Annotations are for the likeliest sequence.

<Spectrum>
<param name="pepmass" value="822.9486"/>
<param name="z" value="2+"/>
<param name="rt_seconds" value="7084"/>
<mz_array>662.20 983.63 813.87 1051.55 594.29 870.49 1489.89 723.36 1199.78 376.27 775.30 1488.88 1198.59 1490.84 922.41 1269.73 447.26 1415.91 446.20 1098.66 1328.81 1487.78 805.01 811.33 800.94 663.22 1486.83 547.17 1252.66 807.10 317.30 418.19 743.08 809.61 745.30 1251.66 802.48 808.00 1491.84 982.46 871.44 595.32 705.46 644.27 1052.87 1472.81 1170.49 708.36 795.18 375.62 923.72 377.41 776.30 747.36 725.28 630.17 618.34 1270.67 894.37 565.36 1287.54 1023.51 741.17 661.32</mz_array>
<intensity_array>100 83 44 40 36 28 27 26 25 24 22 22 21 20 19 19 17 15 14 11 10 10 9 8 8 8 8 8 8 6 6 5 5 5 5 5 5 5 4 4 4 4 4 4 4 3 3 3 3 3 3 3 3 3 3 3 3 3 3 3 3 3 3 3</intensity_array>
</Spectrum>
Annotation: [(376.27, "y1 +K(tmt)"), (447.26, "y2 +A"), (594.29, "y3 +F"), (723.36, "y4 +E"), (870.49, "y5 +F"), (983.63, "y6 +L"), (1098.66, "y7 +D"), (1199.78, "y8 +T"), (1328.81, "y9 +E"), (317.30, "b1 +(tmt)-S"), (446.20, "b2 +E"), (547.17, "b3 +T"), (662.20, "b4 +D"), (775.30, "b5 +L"), (922.41, "b6 +F"), (1051.55, "b7 +E"), (1198.59, "b8 +F"), (1269.73, "b9 +A"), (705.46, "y4-18"), (644.27, "b4-18"), (1251.66, "b9-18"), (418.19, "a2"), (747.36, "a5"), (1023.51, "a7"), (1170.49, "a8"), (813.87, "precursor-18^2"), (377.41, "y1+i"), (595.32, "y3+i"), (663.22, "b4+i"), (776.30, "b5+i"), (871.44, "y5+i"), (1270.67, "b9+i")]
Candidate: (tmt)-SETDLFEFAK(tmt)
How sure: 99%
Other possibilities: none
Mods: a TMT 6/10/11-plex tag on the N-terminus and a TMT 6/10/11-plex tag on K10 | Calculated monoisotopic mass: 1643.8812 Da | Precursor mass error: +0.9 ppm | Bond coverage: 9 of 9 | Source protein: peptidylprolyl isomerase (PAPYR_3419, A0ABQ8UMI2) | Protein positions: 316-325 | Organism: Paratrimastix pyriformis | Precursor neutral mass: 1643.883 Da | Order not shown by the fragments: none

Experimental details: Sampled organism(s): Paratrimastix pyriformis. Recorded for this sample: material: cells; tmt channels: differential centrifugation subcellular fractions (LOPIT). The digestion used trypsin. Instrument used: Orbitrap Fusion. Fragmentation used: CID. MS2 resolution: low (0.5 m/z tolerance).